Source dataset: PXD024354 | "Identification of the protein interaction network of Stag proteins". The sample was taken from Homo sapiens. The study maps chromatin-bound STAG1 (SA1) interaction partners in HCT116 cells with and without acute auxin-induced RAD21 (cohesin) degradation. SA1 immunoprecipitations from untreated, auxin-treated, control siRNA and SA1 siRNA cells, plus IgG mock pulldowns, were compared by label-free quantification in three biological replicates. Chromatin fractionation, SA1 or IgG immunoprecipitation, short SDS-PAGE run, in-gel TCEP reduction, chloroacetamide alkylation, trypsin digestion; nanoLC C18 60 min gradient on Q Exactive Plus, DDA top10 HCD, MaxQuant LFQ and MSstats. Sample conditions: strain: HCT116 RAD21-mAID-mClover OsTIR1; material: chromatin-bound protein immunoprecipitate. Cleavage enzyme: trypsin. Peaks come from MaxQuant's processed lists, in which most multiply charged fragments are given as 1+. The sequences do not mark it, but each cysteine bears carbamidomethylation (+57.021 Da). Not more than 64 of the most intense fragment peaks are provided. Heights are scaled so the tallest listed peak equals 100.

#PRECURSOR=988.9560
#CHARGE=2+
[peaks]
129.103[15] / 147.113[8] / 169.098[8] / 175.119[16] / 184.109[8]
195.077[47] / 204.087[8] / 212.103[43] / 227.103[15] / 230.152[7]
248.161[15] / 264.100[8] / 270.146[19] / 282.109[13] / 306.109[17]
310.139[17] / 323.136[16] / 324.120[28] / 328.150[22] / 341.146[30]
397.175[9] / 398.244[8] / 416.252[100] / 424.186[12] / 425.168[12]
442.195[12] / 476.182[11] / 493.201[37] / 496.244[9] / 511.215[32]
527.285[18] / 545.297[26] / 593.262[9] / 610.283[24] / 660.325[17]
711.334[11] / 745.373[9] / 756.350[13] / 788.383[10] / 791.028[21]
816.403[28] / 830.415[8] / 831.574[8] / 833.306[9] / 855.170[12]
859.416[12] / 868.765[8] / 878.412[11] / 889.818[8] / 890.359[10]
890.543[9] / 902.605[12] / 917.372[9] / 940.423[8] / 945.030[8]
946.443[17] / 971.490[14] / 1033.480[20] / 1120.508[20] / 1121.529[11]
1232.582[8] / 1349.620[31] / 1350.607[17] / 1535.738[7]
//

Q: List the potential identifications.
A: NPETSVTQSSSAQDEPATK
How sure: 0.99

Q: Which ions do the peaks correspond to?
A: y4 416.252, b2-NH3 195.077, b2 212.103, b5-H2O 511.215, y13 1349.620, b3 341.146, b3-NH3 324.120, y5 545.297, b6-H2O 610.283, int. PET 328.150, y11 1120.508, y10 1033.480, int. PAT 270.146, y5-H2O 527.285, int. PET-H2O 310.139, y9 946.443, y6 660.325, b3-H2O 323.136, int. PE 227.103, y2 248.161, y1-H2O 129.103, b4-NH3 425.168, y8 859.416, b4-H2O 424.186, b4 442.195, b7-H2O 711.334, y7 788.383, y1 147.113, int. PA 169.098, y4-H2O 398.244, a2 184.109, y15 1535.738, y2-H2O 230.152

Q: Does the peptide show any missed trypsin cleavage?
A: No.

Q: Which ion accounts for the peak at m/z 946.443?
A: Peak m/z 946.443 -> y9: the last 9 residues (SAQDEPATK), charge 1+.

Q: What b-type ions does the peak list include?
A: b2, b3 and b4.